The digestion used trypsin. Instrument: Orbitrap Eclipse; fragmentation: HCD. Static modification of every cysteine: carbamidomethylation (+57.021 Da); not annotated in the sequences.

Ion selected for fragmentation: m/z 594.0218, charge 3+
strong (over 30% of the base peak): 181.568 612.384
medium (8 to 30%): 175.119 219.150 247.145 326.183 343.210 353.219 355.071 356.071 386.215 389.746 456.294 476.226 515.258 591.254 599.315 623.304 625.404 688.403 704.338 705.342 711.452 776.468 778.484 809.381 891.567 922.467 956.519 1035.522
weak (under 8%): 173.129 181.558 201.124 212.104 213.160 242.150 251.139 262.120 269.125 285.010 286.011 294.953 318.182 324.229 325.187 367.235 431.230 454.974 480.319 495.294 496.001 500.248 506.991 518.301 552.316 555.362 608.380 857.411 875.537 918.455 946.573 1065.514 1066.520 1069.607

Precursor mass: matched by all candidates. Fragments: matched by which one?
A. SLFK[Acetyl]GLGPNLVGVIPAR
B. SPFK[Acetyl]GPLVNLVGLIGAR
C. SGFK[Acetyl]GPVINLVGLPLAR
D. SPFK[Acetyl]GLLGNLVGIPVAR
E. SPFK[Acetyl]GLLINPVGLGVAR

It's A: SLFK[Acetyl]GLGPNLVGVIPAR. Totals of matched b and y ions: 11 for A, 1 for B, 2 for C, 6 for D and 1 for E.

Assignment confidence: good
Marked peaks:
a2+: 173.129
y1+: 175.119
b2+: 201.124
b4-NH3++: 251.139
GPN internal: 269.125
PNL internal: 325.187
y3-NH3+: 326.183
y3+: 343.210
GVIP internal: 367.235
y4+: 456.294
b4+: 518.301
y5+: 555.362
y6+: 612.384
b6+: 688.403
y7+: 711.452
b9+: 956.519
b10+: 1069.607